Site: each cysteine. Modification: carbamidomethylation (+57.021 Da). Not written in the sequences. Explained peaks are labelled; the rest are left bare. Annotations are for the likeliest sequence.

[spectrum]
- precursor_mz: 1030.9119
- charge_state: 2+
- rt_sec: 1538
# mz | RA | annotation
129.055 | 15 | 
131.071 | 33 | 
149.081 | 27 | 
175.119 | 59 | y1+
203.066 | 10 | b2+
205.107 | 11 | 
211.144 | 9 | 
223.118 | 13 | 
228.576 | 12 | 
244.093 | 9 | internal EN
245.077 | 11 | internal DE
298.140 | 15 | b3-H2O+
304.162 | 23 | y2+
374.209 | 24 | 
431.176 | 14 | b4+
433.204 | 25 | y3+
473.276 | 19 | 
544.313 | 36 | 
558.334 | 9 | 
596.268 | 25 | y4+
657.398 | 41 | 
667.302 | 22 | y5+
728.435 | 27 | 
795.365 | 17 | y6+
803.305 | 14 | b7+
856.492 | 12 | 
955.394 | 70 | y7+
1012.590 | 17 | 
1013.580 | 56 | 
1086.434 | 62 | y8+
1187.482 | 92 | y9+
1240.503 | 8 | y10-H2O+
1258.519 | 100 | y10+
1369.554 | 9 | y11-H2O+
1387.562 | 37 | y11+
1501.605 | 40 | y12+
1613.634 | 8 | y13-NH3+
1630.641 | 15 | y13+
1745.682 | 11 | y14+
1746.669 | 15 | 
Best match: DSLDENEATMCQAYEER (confidence 99%)
Theoretical neutral mass: 2059.8099 Da
Mass error: -0.3 ppm
Matched intensity: 65%
Bonds covered: 15 of 16
Order not fixed by the main ion series: D1-S2

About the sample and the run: The sample was obtained from Homo sapiens. Protease for the digest: trypsin. Instrument: Orbitrap Exploris 480 (fragmentation by HCD).